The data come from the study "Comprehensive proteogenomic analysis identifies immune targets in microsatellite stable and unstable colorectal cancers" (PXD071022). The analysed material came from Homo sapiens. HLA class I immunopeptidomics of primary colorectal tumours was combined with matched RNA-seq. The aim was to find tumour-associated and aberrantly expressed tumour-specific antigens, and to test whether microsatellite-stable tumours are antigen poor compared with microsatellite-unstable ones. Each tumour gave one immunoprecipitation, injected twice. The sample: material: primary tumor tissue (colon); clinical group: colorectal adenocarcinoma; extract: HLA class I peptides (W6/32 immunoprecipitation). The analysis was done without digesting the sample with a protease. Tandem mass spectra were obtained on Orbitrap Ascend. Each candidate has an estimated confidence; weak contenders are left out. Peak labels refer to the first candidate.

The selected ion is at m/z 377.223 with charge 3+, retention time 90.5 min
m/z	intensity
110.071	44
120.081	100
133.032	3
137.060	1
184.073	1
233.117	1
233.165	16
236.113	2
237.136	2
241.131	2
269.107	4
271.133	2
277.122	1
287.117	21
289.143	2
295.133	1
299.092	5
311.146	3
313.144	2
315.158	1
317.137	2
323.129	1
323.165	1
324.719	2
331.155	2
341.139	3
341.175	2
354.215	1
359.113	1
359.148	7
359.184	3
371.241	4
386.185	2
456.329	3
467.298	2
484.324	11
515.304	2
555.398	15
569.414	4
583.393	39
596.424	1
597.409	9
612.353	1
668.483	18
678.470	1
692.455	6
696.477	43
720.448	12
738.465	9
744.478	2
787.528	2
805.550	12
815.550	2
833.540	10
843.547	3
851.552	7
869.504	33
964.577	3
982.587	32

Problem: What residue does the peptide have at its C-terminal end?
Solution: Methionine, symbol M.

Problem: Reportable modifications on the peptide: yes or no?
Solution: No.

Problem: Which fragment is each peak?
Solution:
110.071 imm H
120.081 imm F
233.165 a2
237.136 internal VH
269.107 y2-H2O
287.117 y2
371.241 internal LTR
386.185 y3
484.324 internal LTRL
612.353 y5
744.478 b6
815.550 a7
843.547 b7
869.504 y7
964.577 y8-H2O
982.587 y8

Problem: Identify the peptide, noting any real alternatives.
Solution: FLTRLLVHM
How sure: confident

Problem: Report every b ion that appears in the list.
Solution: b6 and b7.

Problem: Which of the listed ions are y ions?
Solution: y2, y3, y5, y7 and y8.

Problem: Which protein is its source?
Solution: Ran GTPase-activating protein 1 (RANGAP1, P46060), residues 512 to 520.

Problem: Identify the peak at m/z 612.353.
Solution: Peak at m/z 612.353, assigned y5: the last 5 residues (LLVHM), charge 1+.